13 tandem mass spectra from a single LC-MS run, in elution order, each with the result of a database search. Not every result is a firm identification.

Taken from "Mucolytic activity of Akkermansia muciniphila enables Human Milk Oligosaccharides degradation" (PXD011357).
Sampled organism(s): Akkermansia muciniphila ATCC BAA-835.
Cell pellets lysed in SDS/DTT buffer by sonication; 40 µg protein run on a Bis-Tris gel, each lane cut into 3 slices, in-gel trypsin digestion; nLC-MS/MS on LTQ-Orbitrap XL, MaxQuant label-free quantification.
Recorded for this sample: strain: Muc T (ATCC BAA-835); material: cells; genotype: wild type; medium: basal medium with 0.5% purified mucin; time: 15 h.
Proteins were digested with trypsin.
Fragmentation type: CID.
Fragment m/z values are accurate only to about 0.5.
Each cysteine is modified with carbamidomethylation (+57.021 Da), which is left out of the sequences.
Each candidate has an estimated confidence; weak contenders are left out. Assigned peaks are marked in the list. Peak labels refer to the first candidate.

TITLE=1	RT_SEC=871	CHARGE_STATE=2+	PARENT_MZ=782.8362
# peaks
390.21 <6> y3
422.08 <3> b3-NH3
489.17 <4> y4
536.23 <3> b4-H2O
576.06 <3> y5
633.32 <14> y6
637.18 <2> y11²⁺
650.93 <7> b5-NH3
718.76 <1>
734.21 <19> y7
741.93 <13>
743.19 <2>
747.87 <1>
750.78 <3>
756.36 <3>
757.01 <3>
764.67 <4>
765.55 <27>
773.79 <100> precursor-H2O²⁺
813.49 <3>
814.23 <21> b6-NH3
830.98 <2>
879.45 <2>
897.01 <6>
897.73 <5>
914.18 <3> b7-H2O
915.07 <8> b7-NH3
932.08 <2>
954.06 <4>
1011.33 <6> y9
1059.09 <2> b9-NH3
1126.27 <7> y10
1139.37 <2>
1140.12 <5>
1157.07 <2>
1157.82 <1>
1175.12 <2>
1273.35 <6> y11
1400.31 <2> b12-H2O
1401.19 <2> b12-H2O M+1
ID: QYM(+15.99)DNYTGSVNEK (0.99)
Precursor error: +4.3 ppm; Bond coverage: 8 of 12; Protein match: Polyribonucleotide nucleotidyltransferase (pnp, B2UNA9); Observed mass: 1563.658 Da; Order not fixed by the main ion series: Q1-Y2, N5-Y6, N11-K13

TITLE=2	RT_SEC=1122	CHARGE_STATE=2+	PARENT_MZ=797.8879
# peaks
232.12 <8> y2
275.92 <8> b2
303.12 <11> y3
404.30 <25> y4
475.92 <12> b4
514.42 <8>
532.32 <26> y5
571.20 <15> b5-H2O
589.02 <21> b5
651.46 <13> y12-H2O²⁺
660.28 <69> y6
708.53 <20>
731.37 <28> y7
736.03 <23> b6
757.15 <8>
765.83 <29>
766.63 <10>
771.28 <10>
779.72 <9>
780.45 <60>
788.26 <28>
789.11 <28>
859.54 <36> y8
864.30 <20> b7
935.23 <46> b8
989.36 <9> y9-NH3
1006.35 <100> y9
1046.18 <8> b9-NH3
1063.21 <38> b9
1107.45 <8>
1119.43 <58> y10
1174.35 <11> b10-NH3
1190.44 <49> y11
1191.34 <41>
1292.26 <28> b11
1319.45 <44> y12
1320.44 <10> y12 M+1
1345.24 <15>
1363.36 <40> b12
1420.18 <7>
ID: FQEALM(+15.99)QAQQTAGR (0.99)
Precursor error: +2.7 ppm; Bond coverage: 11 of 13; Protein match: Chaperone protein ClpB (clpB, B2UQD4); Observed mass: 1593.761 Da; Order not fixed by the main ion series: F1-Q2, G13-R14

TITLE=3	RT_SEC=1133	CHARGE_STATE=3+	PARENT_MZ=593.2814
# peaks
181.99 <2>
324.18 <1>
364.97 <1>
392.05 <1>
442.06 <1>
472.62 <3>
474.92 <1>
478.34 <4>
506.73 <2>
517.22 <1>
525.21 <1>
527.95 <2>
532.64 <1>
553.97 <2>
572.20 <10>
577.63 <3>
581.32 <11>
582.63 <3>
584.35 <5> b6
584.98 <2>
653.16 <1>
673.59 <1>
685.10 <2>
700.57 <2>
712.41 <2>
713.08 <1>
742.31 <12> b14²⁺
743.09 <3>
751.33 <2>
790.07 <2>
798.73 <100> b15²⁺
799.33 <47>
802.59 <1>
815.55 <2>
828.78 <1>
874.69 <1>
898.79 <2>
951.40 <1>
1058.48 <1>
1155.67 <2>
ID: AKELAATQSHDSEDLY (0.90)
Precursor error: +3.2 ppm; Bond coverage: 3 of 15; Protein match: Capsular exopolysaccharide family (Amuc_1413, B2UKW3); Observed mass: 1776.822 Da; Order not fixed by the main ion series: A1-A6, T7-D14

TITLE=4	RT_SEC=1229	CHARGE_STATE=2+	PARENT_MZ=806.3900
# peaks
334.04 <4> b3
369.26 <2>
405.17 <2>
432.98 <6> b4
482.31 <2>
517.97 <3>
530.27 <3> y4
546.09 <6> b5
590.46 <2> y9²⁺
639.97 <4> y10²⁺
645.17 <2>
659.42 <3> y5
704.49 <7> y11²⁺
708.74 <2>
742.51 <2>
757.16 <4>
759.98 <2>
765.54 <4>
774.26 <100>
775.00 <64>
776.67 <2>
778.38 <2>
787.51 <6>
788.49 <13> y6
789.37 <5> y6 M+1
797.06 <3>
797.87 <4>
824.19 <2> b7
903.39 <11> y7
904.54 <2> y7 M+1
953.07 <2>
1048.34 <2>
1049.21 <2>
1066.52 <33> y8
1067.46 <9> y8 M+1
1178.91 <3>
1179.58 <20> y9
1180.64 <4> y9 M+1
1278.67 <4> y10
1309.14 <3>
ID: GM(+15.99)EVIYDEENLKR (0.99)
Precursor error: +2.7 ppm; Bond coverage: 8 of 12; Observed mass: 1610.765 Da; Order not fixed by the main ion series: G1-M2, N10-R13

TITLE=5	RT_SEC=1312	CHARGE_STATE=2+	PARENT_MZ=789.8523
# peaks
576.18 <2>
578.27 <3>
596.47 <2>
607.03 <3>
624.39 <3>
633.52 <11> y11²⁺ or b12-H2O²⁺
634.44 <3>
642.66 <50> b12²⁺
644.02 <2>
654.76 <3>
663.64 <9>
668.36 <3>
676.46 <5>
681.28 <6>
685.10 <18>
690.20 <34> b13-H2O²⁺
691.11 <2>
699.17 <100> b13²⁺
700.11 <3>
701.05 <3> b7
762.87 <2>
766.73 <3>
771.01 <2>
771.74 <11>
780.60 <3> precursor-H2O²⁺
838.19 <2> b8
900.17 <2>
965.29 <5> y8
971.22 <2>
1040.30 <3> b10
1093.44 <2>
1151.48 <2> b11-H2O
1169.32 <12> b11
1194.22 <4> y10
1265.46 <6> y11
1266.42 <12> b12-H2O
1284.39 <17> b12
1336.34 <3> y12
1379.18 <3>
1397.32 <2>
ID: ELAATQSHDSEDLY (0.99)
Precursor error: +3.5 ppm; Bond coverage: 10 of 13; Protein match: Capsular exopolysaccharide family (Amuc_1413, B2UKW3); Observed mass: 1577.690 Da; Order not fixed by the main ion series: E1-L2, T5-Q6, D9-S10

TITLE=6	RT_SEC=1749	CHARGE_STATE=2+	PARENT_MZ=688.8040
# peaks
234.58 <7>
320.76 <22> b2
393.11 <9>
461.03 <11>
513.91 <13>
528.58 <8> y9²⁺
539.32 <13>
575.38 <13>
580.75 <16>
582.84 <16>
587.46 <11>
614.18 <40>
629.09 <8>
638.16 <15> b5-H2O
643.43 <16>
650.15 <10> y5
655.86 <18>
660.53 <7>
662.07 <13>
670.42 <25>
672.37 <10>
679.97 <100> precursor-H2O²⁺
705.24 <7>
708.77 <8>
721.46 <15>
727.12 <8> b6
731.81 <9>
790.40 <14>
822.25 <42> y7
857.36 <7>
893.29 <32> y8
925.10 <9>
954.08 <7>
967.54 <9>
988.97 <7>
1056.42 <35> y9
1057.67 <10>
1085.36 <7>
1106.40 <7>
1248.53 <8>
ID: CCYATAFDQIK (0.99)
Precursor error: +2.5 ppm; Bond coverage: 4 of 10; Protein match: Aminotransferase (Amuc_1771, B2UMN3); Observed mass: 1375.593 Da; Order not fixed by the main ion series: T5-A6, F7-K11

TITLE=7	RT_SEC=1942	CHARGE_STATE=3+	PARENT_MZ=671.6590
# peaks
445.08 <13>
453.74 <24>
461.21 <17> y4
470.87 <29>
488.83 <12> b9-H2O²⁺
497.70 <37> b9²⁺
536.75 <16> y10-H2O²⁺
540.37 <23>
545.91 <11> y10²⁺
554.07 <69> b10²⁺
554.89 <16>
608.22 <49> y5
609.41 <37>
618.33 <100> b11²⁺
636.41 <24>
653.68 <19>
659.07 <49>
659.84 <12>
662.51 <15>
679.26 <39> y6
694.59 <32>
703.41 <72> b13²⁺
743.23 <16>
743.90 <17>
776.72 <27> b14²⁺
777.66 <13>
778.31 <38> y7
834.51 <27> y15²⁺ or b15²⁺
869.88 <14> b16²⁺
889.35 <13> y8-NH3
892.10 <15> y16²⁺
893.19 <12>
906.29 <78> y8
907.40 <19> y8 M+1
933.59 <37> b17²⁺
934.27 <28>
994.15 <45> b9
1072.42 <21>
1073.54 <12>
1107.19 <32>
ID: TEDKDGYNAIQVAFDAQK (0.99)
Precursor error: +3.2 ppm; Bond coverage: 10 of 17; Protein match: Large ribosomal subunit protein uL3 (rplC, B2UMU0); Observed mass: 2011.955 Da; Order not fixed by the main ion series: T1-E2, D3-N8, D15-A16

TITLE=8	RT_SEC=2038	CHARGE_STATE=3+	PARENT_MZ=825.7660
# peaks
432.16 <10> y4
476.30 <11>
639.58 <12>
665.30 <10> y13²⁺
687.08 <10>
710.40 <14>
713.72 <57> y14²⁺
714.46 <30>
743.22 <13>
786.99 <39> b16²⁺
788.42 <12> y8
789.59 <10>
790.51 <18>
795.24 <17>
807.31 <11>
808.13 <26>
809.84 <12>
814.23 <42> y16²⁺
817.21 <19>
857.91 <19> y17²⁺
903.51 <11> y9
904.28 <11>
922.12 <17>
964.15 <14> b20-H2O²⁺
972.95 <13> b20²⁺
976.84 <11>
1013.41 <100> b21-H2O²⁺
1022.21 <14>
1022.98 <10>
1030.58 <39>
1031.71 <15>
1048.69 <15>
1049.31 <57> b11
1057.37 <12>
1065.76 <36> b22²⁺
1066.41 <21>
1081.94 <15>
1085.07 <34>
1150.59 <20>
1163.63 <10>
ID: IAALAASYSSNPPTEVDGVTVSGIR (0.90)
Precursor error: +4.4 ppm; Bond coverage: 9 of 24; Protein match: Phosphoglucomutase/phosphomannomutase alpha/beta/alpha domain I (Amuc_0155, B2ULV5); Observed mass: 2474.276 Da; Order not fixed by the main ion series: I1-Y8, S10-N11, P13-V16, G18-T20, G23-R25

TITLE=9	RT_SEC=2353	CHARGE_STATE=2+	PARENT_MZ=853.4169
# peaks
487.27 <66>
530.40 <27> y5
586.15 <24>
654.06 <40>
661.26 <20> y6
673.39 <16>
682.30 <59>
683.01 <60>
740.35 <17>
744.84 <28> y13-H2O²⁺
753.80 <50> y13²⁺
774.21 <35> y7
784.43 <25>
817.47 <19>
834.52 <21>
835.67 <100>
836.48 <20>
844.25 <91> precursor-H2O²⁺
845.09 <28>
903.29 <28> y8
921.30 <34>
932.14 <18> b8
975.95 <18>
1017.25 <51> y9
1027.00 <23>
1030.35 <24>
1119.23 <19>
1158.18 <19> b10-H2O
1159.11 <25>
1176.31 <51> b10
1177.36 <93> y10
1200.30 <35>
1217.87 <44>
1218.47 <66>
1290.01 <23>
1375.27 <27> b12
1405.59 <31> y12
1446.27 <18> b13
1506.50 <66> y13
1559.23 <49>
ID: AQTDLCNELMAQALK (0.99)
Precursor error: +1.0 ppm; Bond coverage: 10 of 14; Protein match: Protein translocase subunit SecA (secA, B2UPV6); Observed mass: 1704.819 Da; Order not fixed by the main ion series: A1-Q2, D4-L5, A11-Q12, L14-K15

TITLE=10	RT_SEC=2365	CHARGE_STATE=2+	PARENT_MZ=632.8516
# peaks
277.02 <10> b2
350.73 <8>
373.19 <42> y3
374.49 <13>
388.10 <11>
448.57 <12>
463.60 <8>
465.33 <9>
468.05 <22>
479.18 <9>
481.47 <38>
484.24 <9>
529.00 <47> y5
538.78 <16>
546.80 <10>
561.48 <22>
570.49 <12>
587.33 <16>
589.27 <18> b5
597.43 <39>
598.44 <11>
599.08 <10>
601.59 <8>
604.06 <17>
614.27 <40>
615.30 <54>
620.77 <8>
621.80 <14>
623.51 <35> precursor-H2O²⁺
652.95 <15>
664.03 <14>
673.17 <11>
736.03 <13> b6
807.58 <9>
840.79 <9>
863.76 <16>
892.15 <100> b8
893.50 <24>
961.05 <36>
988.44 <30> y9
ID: YLAQIFGVPEK (0.90)
Precursor error: +1.8 ppm; Bond coverage: 4 of 10; Protein match: Carbamoyl phosphate synthase large chain (carB, B2UPH5); Observed mass: 1263.689 Da; Order not fixed by the main ion series: Y1-L2, A3-I5, G7-V8, P9-K11

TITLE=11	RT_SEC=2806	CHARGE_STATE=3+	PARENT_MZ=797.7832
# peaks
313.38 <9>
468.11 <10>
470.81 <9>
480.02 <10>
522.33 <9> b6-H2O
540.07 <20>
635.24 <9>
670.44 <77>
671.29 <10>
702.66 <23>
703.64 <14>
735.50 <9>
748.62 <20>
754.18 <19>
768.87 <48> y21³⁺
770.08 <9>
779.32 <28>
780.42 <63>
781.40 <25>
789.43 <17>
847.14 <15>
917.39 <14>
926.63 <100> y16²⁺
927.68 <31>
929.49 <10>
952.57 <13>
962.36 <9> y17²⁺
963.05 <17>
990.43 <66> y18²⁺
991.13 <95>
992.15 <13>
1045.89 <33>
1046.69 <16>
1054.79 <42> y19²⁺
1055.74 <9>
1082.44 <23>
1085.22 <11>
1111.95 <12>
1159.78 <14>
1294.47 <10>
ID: SPVQGAPLEFQLNLVPVRDALK (0.60) / something else (0.40)
Observed mass: 2390.328 Da

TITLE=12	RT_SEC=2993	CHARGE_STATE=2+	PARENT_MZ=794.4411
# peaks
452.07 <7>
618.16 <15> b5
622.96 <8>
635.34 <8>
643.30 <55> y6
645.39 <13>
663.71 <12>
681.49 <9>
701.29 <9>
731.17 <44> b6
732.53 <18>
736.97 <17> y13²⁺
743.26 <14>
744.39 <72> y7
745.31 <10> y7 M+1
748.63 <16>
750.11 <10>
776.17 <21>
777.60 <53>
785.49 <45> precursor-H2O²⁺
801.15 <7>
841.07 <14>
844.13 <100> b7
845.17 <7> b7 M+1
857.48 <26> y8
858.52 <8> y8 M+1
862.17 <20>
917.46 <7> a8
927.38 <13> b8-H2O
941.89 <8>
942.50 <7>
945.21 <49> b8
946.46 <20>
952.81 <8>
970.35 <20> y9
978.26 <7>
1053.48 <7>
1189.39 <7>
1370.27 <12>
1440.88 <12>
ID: DLEFLLLTPAEQAK (0.90)
Precursor error: +7.6 ppm; Bond coverage: 5 of 13; Protein match: Uncharacterized protein (Amuc_0495, B2UNW3); Observed mass: 1586.868 Da; Order not fixed by the main ion series: L2-L5, P9-K14

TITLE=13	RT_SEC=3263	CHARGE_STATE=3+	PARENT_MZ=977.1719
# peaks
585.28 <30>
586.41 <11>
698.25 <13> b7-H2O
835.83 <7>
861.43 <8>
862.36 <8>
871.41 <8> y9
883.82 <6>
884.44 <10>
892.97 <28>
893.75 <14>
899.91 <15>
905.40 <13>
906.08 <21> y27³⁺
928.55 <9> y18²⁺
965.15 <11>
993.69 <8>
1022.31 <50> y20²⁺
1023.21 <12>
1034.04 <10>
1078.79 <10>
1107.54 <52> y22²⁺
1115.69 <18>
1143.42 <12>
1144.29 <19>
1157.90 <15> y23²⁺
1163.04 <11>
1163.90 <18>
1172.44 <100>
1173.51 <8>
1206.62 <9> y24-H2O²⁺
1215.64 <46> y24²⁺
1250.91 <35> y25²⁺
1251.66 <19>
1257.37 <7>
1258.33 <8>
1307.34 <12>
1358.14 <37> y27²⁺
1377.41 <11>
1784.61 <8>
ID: TITIADTGIGMTEADLVENLGTIAHSGTK (0.90)
Precursor error: +6.4 ppm; Bond coverage: 8 of 28; Protein match: Chaperone protein HtpG (htpG, B2UP42); Observed mass: 2928.494 Da; Order not fixed by the main ion series: T1-I2, T3-I4, G8-I9, G10-M11, T12-L20, G21-K29